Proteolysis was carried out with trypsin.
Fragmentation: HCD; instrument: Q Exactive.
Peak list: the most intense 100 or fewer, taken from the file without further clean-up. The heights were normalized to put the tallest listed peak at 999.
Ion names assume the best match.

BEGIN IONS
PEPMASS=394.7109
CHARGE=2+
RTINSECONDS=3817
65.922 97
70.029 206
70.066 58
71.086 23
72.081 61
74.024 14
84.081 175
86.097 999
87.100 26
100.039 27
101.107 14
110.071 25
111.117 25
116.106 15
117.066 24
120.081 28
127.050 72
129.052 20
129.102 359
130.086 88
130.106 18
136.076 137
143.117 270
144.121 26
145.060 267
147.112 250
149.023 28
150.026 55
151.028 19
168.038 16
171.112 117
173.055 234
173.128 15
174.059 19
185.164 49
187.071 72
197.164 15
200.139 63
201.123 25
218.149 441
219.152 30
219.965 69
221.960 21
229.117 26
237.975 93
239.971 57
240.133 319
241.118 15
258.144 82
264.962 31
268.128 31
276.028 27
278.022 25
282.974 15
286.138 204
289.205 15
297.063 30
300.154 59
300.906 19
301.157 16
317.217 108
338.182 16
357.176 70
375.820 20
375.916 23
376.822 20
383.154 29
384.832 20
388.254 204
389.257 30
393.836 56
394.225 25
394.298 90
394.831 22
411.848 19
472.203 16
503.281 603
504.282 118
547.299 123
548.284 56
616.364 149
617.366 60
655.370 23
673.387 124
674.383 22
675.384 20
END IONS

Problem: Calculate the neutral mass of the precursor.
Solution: Subtract 1.00728 from the m/z and multiply the result by 2: 787.407 Da.

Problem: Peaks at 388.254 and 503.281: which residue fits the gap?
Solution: Delta = 115.027; match: aspartate (D) (residue mass 115.027).

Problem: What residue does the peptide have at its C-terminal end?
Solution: Lysine, K.

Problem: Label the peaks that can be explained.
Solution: 72.081 [immonium V], 84.081 [immonium K-NH3], 86.097 [immonium L/I], 87.100 [immonium L/I M+1], 101.107 [immonium K], 129.102 [y1-H2O], 130.086 [y1-NH3], 130.106 [y1-H2O M+1], 143.117 [int GL-CO], 144.121 [int GL-CO M+1], 145.060 [a2], 147.112 [y1], 171.112 [int GL], 173.055 [b2], 174.059 [b2 M+1], 187.071 [int DA], 200.139 [y2-H2O], 201.123 [y2-NH3], 218.149 [y2], 219.152 [y2 M+1], 229.117 [int LD], 258.144 [a3], 268.128 [b3-H2O], 286.138 [b3], 300.154 [int LDA], 301.157 [int LDA M+1], 317.217 [y3], 357.176 [int GLDA], 383.154 [b4-H2O], 388.254 [y4], 389.257 [y4 M+1], 472.203 [b5], 503.281 [y5], 504.282 [y5 M+1], 616.364 [y6], 617.366 [y6 M+1], 655.370 [y7-H2O], 673.387 [y7]

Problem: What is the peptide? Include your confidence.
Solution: N(deam)GLDAVAK (prob. 99%)

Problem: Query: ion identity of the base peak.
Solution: The signal at m/z 86.097 is annotated immonium L/I: the immonium ion of leucine or isoleucine.

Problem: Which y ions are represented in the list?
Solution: y1, y2, y3, y4, y5, y6 and y7.